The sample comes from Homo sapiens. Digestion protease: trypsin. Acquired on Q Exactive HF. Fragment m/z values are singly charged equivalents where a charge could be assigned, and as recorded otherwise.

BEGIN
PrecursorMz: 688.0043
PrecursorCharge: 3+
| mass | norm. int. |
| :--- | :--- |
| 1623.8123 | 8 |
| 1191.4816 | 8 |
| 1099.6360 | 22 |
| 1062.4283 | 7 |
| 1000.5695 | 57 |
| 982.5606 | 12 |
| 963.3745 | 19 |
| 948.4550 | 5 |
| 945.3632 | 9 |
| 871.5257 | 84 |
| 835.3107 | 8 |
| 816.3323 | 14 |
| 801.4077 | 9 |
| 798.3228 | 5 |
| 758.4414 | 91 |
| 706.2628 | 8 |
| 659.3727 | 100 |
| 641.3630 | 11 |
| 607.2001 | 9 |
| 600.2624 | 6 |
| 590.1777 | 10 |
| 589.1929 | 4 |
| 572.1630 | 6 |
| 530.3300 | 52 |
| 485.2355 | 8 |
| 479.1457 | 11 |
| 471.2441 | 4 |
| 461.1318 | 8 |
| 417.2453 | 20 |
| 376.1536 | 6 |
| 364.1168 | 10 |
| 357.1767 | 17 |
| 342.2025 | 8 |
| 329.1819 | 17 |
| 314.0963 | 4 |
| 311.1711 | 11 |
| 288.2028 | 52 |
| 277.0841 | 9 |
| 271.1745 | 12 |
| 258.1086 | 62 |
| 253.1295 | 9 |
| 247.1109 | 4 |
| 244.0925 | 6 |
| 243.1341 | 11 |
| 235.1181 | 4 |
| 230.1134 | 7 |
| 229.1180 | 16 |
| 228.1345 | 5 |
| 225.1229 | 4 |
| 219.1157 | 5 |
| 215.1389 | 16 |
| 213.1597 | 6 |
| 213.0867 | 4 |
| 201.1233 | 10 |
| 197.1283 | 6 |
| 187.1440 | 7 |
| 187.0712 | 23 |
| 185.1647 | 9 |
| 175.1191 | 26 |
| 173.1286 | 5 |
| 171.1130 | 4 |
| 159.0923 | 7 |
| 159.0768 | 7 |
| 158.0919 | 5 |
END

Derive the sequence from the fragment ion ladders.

The 3+ precursor at m/z 688.0043 corresponds to a neutral mass of 2060.991 Da.

Beginning at water plus a proton (19.018), read the y ions from the C-terminus:
y1 175.1191: +156.1013 = R
y2 288.2028: +113.0837 = L/I
y3 417.2453: +129.0425 = E
y4 530.3300: +113.0847 = L/I
y5 659.3727: +129.0427 = E
y6 758.4414: +99.0687 = V
y7 871.5257: +113.0843 = L/I
y8 1000.5695: +129.0438 = E
y9 1099.6360: +99.0665 = V
Mass difference, last y ion to MH+: 962.36 = a gap, left open

b ladder as read from the N-terminus, with a proton (1.007) as the base:
b? 187.0712: +186.0639 = a gap that fits W, or A + D, or E + G (order open)
b? 258.1086: +71.0374 = A
b? 357.1767: +99.0681 = V
b? 485.2355: +128.0588 = Q
b? 600.2624: +115.0269 = D
b? 816.3323: +216.0699 = a gap that fits D + T, or E + S (order open)
b? 963.3745: +147.0422 = M(+15.99)
b? 1191.4816: +228.1071 = a gap that fits D + L/I, or E + V, or M + P (order open)

From these steps alone: {186.0639}AVQD{216.0699}M(ox)VELVELELR. L is written for L/I.

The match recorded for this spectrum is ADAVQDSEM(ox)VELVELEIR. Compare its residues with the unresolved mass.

186.0639 = AD (calculated 186.064)
216.0699 = SE (calculated 216.075)
Peptide mass: 2060.994 Da (calculated).

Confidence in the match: firm
Peak labels: 158.0919 [y1-NH3], 159.0768 [a2], 171.1130 [internal AV], 175.1191 [y1], 185.1647 [internal LV-CO], 187.0712 [b2], 201.1233 [internal VE-CO], 213.1597 [internal LV], 215.1389 [internal EL-CO], 219.1157 [internal M(ox)V-CO], 225.1229 [internal EL-H2O], 228.1345 [internal VQ], 229.1180 [internal VE], 230.1134 [a3], 243.1341 [internal EL], 244.0925 [internal QD], 247.1109 [internal M(ox)V], 258.1086 [b3], 271.1745 [y2-NH3], 277.0841 [internal EM(ox)], 288.2028 [y2], 329.1819 [a4], 342.2025 [internal VEL], 357.1767 [b4], 364.1168 [internal SEM(ox)], 376.1536 [internal EM(ox)V], 417.2453 [y3], 471.2441 [internal ELVE], 479.1457 [internal DSEM(ox)], 485.2355 [b5], 530.3300 [y4], 600.2624 [b6], 641.3630 [y5-H2O], 659.3727 [y5], 758.4414 [y6], 798.3228 [b8-H2O], 816.3323 [b8], 871.5257 [y7], 945.3632 [b9-H2O], 963.3745 [b9], 982.5606 [y8-H2O], 1000.5695 [y8], 1099.6360 [y9], 1191.4816 [b11]